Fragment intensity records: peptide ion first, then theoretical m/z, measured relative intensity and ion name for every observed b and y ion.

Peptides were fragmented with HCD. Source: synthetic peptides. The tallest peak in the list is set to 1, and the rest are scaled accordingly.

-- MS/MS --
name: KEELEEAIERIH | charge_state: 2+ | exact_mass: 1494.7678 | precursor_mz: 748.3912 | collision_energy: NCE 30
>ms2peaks
	156.077 1.00 "y1"
	258.145 0.16 "b2"
	269.161 0.15 "y2"
	387.187 0.23 "b3"
	425.262 0.26 "y3"
	498.759 0.02 "y8(2+)"
	500.271 0.17 "b4"
	554.305 0.32 "y4"
	555.301 0.09 "y9(2+)"
	614.314 0.30 "b10(2+)"
	619.822 0.18 "y10(2+)"
	629.314 0.21 "b5"
	667.389 0.33 "y5"
	670.856 0.24 "b11(2+)"
	684.344 0.27 "y11(2+)"
	738.426 0.69 "y6"
	758.357 0.15 "b6"
	829.394 0.14 "b7"
	867.468 0.72 "y7"
	942.478 0.11 "b8"
	996.511 0.72 "y8"
	1071.520 0.07 "b9"
	1109.595 0.44 "y9"
	1227.622 0.12 "b10"
	1238.638 0.42 "y10"
	1340.706 0.18 "b11"
	1367.680 0.22 "y11"

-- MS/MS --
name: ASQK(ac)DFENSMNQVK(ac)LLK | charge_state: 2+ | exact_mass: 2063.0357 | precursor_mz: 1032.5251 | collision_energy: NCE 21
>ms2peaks
	260.197 1.00 "y2"
	373.281 0.39 "y3"
	457.241 0.44 "b4"
	543.386 0.84 "y4"
	572.267 0.35 "b5"
	642.455 0.29 "y5"
	884.556 0.71 "y7"
	889.461 0.32 "y14(2+)"
	902.930 0.26 "b15(2+)"
	953.491 0.83 "y15(2+)"
	959.472 0.24 "b16(2+)"
	1102.629 0.39 "y9"
	1216.672 0.42 "y10"
	1345.714 0.75 "y11"
	1492.783 0.33 "y12"
	1521.664 0.34 "b13"
	1607.810 0.34 "y13"

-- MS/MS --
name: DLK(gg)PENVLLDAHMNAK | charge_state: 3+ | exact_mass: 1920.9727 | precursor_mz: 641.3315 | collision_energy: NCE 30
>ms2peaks
	147.113 0.08 "y1"
	218.150 0.03 "y2"
	229.118 0.08 "b2"
	300.650 0.02 "y5(2+)"
	332.193 0.07 "y3"
	336.168 0.07 "y6(2+)"
	393.682 0.04 "y7(2+)"
	450.224 0.07 "y8(2+)"
	455.735 0.02 "b7(2+)"
	463.233 0.14 "y4"
	471.256 0.88 "b3"
	506.766 0.05 "y9(2+)"
	600.292 0.13 "y5"
	613.322 0.09 "y11(2+)"
	671.329 0.21 "y6"
	677.843 0.06 "y12(2+)"
	697.352 0.03 "b5"
	726.369 1.00 "y13(2+)"
	786.356 0.38 "y7"
	811.394 0.09 "b6"
	847.438 0.16 "y14(2+)"
	899.440 0.49 "y8"
	910.463 0.11 "b7"
	1012.524 0.35 "y9"
	1023.547 0.06 "b8"
	1111.593 0.08 "y10"
	1225.636 0.09 "y11"

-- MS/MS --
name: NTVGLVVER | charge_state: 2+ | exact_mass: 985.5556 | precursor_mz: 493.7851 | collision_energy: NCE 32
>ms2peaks
	175.119 0.13 "y1"
	216.098 0.19 "b2"
	304.162 0.03 "y2"
	315.166 0.04 "b3"
	372.188 0.02 "b4"
	403.230 0.10 "y3"
	485.272 0.04 "b5"
	502.298 0.18 "y4"
	615.382 0.10 "y5"
	672.404 1.00 "y6"
	771.472 0.45 "y7"
	872.520 0.02 "y8"

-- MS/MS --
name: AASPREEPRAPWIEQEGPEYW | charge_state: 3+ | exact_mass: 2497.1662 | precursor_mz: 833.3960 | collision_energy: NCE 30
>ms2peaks
	205.097 0.48 "y1"
	368.160 0.47 "y2"
	497.757 0.04 "b9(2+)"
	533.275 0.02 "b10(2+)"
	594.256 0.07 "y4"
	612.310 0.01 "b6"
	651.277 0.05 "y5"
	674.841 0.10 "b12(2+)"
	731.383 0.20 "b13(2+)"
	741.353 0.13 "b7"
	795.905 0.23 "b14(2+)"
	859.934 0.18 "b15(2+)"
	924.455 0.39 "b16(2+)"
	952.966 0.47 "b17(2+)"
	1001.492 0.02 "b18(2+)"
	1065.544 0.01 "b10"
	1066.014 1.00 "b19(2+)"
	1135.037 0.02 "y18(2+)"
	1147.545 0.27 "b20(2+)"

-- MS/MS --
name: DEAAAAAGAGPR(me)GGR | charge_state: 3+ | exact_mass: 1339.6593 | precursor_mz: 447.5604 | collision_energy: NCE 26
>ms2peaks
	245.077 0.35 "b2"
	307.180 0.01 "y6(2+)"
	316.114 0.20 "b3"
	371.209 0.07 "y8(2+)"
	387.151 0.06 "b4"
	406.728 0.18 "y9(2+)"
	442.246 0.43 "y10(2+)"
	458.188 0.02 "b5"
	477.765 0.86 "y11(2+)"
	513.284 0.82 "y12(2+)"
	548.802 1.00 "y13(2+)"

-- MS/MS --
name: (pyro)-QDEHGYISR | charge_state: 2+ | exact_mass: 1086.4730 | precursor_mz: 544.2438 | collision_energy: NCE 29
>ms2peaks
	175.119 0.12 "y1"
	227.066 0.02 "b2"
	262.151 0.21 "y2"
	366.693 0.55 "y6(2+)"
	375.235 0.23 "y3"
	431.214 0.22 "y7(2+)"
	488.728 0.02 "y8(2+)"
	493.168 0.39 "b4"
	538.298 0.24 "y4"
	550.189 0.20 "b5"
	595.320 1.00 "y5"
	713.253 0.15 "b6"
	732.379 0.06 "y6"
	826.337 0.07 "b7"
	913.369 0.02 "b8"

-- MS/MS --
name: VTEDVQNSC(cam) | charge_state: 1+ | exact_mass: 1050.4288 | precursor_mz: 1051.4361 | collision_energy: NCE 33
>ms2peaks
	179.048 0.30 "y1"
	201.123 0.25 "b2"
	266.081 0.24 "y2"
	380.123 0.15 "y3"
	445.193 1.00 "b4"
	508.182 0.17 "y4"
	544.261 0.42 "b5"
	672.320 0.24 "b6"

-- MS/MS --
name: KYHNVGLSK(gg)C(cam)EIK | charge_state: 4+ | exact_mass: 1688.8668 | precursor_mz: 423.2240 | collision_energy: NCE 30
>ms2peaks
	147.113 0.76 "y1"
	215.116 0.07 "b3(2+)"
	260.197 0.63 "y2"
	272.137 0.29 "b4(2+)"
	275.139 0.09 "y4(2+)"
	292.166 0.06 "b2"
	321.672 0.21 "b5(2+)"
	350.182 0.29 "b6(2+)"
	381.209 0.02 "b9(3+)"
	383.210 0.02 "y9(3+)"
	389.239 0.17 "y3"
	396.208 0.07 "y5(2+)"
	406.724 0.30 "b7(2+)"
	429.224 0.30 "b3"
	439.724 0.08 "y6(2+)"
	450.240 0.24 "b8(2+)"
	496.266 0.24 "y7(2+)"
	524.776 0.05 "y8(2+)"
	543.267 0.21 "b4"
	549.270 1.00 "y4"
	574.311 0.07 "y9(2+)"
	642.336 0.08 "b5"
	699.357 0.18 "b6"
	715.846 0.05 "b11(2+)"
	791.408 0.06 "y5"
	812.441 0.13 "b7"
	878.440 0.17 "y6"
	899.473 0.07 "b8"
	991.524 0.08 "y7"
	1048.546 0.02 "y8"
	1147.614 0.03 "y9"

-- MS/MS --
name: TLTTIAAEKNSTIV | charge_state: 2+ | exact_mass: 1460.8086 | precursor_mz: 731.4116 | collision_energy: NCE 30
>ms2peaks
	118.086 0.09 "y1"
	215.139 1.00 "b2"
	231.170 0.42 "y2"
	316.187 0.27 "b3"
	417.234 0.09 "b4"
	523.298 0.04 "y10(2+)"
	530.318 0.07 "b5"
	661.388 0.16 "y6"
	672.393 0.04 "b7"
	790.430 0.16 "y7"
	861.468 0.29 "y8"
	932.505 0.64 "y9"
	1043.573 0.07 "b10"
	1045.589 0.18 "y10"
	1130.605 0.13 "b11"
	1146.636 0.11 "y11"
	1231.653 0.29 "b12"
	1247.684 0.18 "y12"

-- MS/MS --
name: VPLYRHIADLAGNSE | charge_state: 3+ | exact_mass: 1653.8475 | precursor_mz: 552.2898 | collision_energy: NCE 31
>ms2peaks
	148.060 0.93 "y1"
	197.128 0.14 "b2"
	235.092 0.71 "y2"
	310.213 0.04 "b3"
	383.722 0.05 "b6(2+)"
	440.264 0.11 "b7(2+)"
	473.276 0.04 "b4"
	475.782 0.07 "b8(2+)"
	533.296 1.00 "b9(2+)"
	589.838 0.72 "b10(2+)"
	625.356 0.71 "b11(2+)"
	629.377 0.04 "b5"
	653.867 0.68 "b12(2+)"
	710.888 0.66 "b13(2+)"
	754.404 0.28 "b14(2+)"
	766.436 0.12 "b6"
	879.520 0.10 "b7"
	950.557 0.05 "b8"
	1065.584 0.11 "b9"

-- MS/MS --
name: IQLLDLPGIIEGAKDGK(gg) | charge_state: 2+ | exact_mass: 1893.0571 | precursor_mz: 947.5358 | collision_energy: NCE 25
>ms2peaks
	242.150 0.22 "b2"
	261.156 0.02 "y1"
	318.177 0.04 "y2"
	355.234 0.22 "b3"
	433.204 0.03 "y3"
	468.318 0.06 "b4"
	561.299 0.05 "y4"
	583.345 0.29 "b5"
	599.825 0.03 "y11(2+)"
	632.336 0.01 "y5"
	656.367 0.02 "y12(2+)"
	689.358 0.09 "y6"
	696.429 0.23 "b6"
	770.422 0.03 "y14(2+)"
	793.482 0.01 "b7"
	818.400 0.09 "y7"
	826.965 0.13 "y15(2+)"
	850.503 0.02 "b8"
	890.994 0.05 "y16(2+)"
	931.484 0.16 "y8"
	963.587 0.07 "b9"
	1044.568 0.03 "y9"
	1076.671 0.03 "b10"
	1101.590 0.06 "y10"
	1198.643 1.00 "y11"
	1205.714 0.02 "b11"
	1311.727 0.13 "y12"
	1426.754 0.17 "y13"
	1539.838 0.08 "y14"
	1576.895 0.02 "b15"
	1652.922 0.05 "y15"

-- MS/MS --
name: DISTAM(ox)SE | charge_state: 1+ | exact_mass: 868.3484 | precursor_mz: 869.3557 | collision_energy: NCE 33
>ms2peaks
	229.118 0.42 "b2"
	316.150 0.18 "b3"
	382.128 1.00 "y3"
	453.165 0.32 "y4"
	488.235 0.36 "b5"
	554.213 0.18 "y5"

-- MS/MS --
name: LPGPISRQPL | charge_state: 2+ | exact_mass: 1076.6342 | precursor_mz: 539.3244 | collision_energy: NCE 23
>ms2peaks
	211.144 0.08 "b2"
	229.155 0.08 "y2"
	268.166 0.04 "b3"
	405.745 0.07 "y7(2+)"
	425.251 0.03 "b8(2+)"
	434.256 0.17 "y8(2+)"
	473.777 0.02 "b9(2+)"
	478.302 0.02 "b5"
	482.782 1.00 "y9(2+)"
	513.314 0.01 "y4"
	600.346 0.07 "y5"
	713.430 0.02 "y6"
	810.483 0.05 "y7"
	849.494 0.05 "b8"
	867.505 0.22 "y8"
	964.557 0.03 "y9"